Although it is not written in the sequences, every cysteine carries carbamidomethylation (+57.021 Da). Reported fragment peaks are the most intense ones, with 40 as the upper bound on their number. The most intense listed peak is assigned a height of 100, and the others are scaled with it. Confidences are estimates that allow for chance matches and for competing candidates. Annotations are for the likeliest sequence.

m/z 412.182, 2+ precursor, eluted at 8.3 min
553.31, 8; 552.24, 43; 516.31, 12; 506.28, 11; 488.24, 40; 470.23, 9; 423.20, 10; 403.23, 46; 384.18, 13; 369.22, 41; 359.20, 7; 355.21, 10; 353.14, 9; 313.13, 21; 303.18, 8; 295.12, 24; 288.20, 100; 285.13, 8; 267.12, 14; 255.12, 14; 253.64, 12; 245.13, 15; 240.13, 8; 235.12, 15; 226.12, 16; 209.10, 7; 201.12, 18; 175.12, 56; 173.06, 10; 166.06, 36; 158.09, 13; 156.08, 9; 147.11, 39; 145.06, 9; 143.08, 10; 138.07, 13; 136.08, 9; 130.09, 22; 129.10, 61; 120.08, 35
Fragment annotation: a2 at 145.06; y1-NH3 at 158.09; b2 at 173.06; y1 at 175.12; y3-CH4SO at 359.20; y3 at 423.20; y4-CH4SO at 488.24; y4 at 552.24
Leading candidate: DGVEM(+15.99)TR
Confidence: 95%
Chemical formula: C31H54N10O14S
Share of listed intensity explained: 22%
Backbone bonds with an ion: 4 of 6
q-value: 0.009
Protein match: Myosin-binding protein C, fast-type (Mybpc2, Q5XKE0)
Precursor neutral mass: 822.349 Da

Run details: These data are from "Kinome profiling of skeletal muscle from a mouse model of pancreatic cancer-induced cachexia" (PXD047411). Species sampled: Mus musculus. Recorded for this sample: strain: C57BL/6J; material: quadriceps muscle; extract: multiplexed kinase inhibitor bead enrichment. The protease used was trypsin. Instrument and fragmentation method: Q Exactive HF, HCD.